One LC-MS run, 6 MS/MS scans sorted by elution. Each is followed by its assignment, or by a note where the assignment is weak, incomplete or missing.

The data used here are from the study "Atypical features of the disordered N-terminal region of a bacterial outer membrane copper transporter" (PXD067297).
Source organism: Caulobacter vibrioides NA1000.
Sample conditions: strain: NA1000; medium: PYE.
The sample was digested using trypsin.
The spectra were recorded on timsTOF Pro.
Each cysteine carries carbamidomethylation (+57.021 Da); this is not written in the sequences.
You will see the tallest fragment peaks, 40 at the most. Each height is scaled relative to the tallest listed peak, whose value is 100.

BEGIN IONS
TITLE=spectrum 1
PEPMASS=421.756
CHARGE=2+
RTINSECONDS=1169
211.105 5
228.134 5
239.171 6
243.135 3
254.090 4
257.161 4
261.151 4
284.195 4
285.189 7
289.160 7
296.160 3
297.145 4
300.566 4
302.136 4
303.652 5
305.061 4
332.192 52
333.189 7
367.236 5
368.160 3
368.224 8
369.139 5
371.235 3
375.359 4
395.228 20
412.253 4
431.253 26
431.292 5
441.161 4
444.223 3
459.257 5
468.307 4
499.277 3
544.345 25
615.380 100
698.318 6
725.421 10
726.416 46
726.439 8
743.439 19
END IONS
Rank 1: VQALVAGGK, 0.99
Explained intensity: 69%
Protein: Pseudouridine synthase (CCNA_01915, A0A0H3C9F0)
Specificity: one end was not made by the enzyme
Explained peaks: b2-NH3+ 211.105, b2+ 228.134, y3+ 261.151, internal-ALV 284.195, y4+ 332.192, b4-NH3+ 395.228, b4+ 412.253, y5+ 431.253, y6+ 544.345, y7+ 615.380, y8-NH3+ 726.416, y8+ 743.439

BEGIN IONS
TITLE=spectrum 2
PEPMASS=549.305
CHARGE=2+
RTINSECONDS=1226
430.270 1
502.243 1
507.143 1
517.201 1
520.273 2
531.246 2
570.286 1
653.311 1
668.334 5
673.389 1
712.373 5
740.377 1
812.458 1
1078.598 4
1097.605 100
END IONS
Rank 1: REPAVN[Deamidated]AIAR, 0.60; else another sequence or form, 0.40
Explained peaks: y4+ 430.270, b6+ 668.334, y8+ 812.458, parent+ 1097.605

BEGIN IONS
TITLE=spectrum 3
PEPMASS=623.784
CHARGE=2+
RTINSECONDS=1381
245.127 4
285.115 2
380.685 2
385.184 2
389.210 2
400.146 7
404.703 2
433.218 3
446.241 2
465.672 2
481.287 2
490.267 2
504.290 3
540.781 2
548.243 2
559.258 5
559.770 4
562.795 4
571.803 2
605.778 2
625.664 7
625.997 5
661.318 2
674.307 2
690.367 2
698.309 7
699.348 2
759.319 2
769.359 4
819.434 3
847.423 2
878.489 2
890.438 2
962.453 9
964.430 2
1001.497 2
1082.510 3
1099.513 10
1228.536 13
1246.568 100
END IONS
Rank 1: RFEDLSVDHE, 0.99
Explained intensity: 59%
Protein: DNA recombination protein RmuC homolog (CCNA_00272, A0A0H3C465)
Specificity: one end was not made by the enzyme
Explained peaks: y2+ 285.115, y3+ 400.146, b3+ 433.218, b4+ 548.243, b5+ 661.318, a7+ 819.434, b7+ 847.423, b8+ 962.453, b9+ 1099.513, parent+ 1246.568

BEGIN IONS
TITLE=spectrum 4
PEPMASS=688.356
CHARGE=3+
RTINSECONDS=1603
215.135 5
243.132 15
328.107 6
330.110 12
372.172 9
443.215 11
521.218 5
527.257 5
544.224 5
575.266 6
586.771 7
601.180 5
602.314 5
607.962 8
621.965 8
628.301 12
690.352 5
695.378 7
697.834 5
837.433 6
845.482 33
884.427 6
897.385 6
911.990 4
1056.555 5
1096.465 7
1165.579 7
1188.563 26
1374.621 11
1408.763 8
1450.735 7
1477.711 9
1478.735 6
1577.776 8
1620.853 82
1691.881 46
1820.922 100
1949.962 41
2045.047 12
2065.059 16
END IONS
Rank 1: LEEAPDDRPVVFSAHGVPK, 0.60; else another sequence or form, 0.40
Explained peaks: b2+ 243.132, b3+ 372.172, b4+ 443.215, y7+ 695.378, y16-H2O++ 837.433, y13+ 1408.763, y15+ 1620.853, y16+ 1691.881, y17+ 1820.922, y18+ 1949.962

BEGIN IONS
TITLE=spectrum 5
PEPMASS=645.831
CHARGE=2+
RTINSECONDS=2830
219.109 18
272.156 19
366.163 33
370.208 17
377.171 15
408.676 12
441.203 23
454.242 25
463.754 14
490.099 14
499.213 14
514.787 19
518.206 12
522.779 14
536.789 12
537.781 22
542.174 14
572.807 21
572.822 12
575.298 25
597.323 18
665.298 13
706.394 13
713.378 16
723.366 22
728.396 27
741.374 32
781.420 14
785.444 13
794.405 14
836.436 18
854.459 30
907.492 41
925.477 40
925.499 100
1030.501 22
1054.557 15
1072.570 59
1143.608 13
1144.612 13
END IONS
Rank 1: EKSPADLLAFAE, 0.85; else another sequence or form, 0.15
Explained intensity: 51%
Protein: Transcription termination factor Rho (rho, A0A0H3CG88)
Specificity: one end was not made by the enzyme
Explained peaks: y3+ 366.163, b9-H2O++ 454.242, b10++ 536.789, y11-NH3++ 572.807, a7+ 713.378, b7-H2O+ 723.366, b7+ 741.374, b8-H2O+ 836.436, b8+ 854.459, b9-H2O+ 907.492, b9+ 925.499, b10-H2O+ 1054.557, b10+ 1072.570, b11+ 1143.608, b11+ 13C 1144.612

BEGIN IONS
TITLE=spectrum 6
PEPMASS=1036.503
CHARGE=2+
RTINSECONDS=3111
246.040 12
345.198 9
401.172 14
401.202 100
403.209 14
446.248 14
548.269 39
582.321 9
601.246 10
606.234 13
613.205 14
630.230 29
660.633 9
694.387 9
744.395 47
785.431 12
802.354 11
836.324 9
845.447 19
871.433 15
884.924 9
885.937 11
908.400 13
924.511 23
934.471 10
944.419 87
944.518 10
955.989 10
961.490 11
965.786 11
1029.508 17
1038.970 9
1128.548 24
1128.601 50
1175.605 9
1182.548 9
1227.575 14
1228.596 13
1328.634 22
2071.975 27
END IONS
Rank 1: VSTDEDTPVPSVTPVFPVAD, 0.90
Explained intensity: 49%
Protein: NADH-quinone oxidoreductase subunit C (nuoC, Q9A6X2)
Specificity: one end was not made by the enzyme
Explained peaks: y4+ 401.202, y5+ 548.269, y7+ 744.395, y8+ 845.447, b9+ 944.419, y9+ 944.518, y11+ 1128.601, b12+ 1227.575, b13+ 1328.634